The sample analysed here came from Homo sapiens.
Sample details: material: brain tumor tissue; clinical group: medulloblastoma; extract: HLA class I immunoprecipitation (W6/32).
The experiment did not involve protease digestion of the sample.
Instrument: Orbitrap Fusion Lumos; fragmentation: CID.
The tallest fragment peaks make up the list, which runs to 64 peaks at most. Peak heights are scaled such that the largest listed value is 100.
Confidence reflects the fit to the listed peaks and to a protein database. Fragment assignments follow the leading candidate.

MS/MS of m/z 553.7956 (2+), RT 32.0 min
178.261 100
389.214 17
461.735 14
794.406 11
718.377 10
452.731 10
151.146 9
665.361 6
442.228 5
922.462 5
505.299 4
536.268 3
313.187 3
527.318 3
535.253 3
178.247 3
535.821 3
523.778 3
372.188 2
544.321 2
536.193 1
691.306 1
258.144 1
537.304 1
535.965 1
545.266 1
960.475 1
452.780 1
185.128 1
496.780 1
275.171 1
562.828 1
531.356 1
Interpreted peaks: 275.171 [y2 +QK], 389.214 [y3 +N], 665.361 [y5 +IY], 794.406 [y6 +E], 922.462 [y7 +Q], 461.735 [y7²⁺], 185.128 [b2 +AL], 313.187 [b3 +Q], 442.228 [b4 +E], 718.377 [b6 +IY], 960.475 [b8 +NQ], 258.144 [y2-NH3], 372.188 [y3-NH3], 535.253 [y4-NH3], 452.731 [y7-H2O²⁺], 537.304 [b5-H2O]
Best match: ALQEIYNQK
Conf.: 0.99
PTMs: none; Elemental formula: C49H79N13O16; Monoisotopic mass: 1105.5768 Da; Bond coverage: 6 of 8; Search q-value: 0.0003; Taxon: Homo sapiens